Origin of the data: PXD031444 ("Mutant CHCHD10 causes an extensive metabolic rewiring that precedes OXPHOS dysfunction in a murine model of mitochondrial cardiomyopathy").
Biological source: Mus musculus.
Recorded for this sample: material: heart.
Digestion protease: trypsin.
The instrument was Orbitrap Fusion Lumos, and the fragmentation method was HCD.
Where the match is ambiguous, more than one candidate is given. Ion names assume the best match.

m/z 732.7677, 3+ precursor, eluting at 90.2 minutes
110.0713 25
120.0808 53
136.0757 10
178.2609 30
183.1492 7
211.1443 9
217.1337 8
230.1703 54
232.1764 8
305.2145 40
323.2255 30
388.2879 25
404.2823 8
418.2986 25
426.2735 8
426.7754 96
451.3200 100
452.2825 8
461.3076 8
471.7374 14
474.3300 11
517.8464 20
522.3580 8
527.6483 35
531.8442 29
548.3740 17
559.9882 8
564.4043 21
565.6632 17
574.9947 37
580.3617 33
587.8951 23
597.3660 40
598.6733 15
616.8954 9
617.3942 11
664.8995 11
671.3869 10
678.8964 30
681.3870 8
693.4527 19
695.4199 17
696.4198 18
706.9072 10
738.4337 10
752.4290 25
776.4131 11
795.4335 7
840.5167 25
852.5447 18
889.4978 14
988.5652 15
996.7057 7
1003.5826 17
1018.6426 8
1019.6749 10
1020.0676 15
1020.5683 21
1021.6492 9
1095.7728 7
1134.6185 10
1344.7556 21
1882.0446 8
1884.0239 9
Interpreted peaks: {"imm F": 120.08, "imm Y": 136.08, "int. PL-CO": 183.15, "int. PL": 211.14, "whole tag": 305.21, "b2++": 426.78, "y1": 451.32, "b4++": 531.84, "y2": 580.36, "b5++": 597.37, "b6++": 678.90, "y3": 693.45, "b7++": 752.43, "y4": 840.52, "b2": 852.54, "y5": 1003.58, "y6": 1134.62, "y8": 1344.76}
Possible peptides:
#1 [+304.2071]-K[+304.2071]DPLMYFIEK[+304.2071]	firm
PTMs: a TMTpro tag on the N-terminus, a TMTpro tag on K1 and a TMTpro tag on K10; Molecular formula: C85[13C]21H169N15[15N]6O25S; Theoretical neutral mass: 2195.2846 Da; Precursor mass error: -1.5 ppm; Explained intensity: 45%; Bonds covered: 7 of 9; Protein match: Myomesin 2 (Myom2, Q14BI5); Residues: 539-548; Taxon: Mus musculus; Measured neutral mass: 2195.281 Da; Peptide ends: one end was not made by the enzyme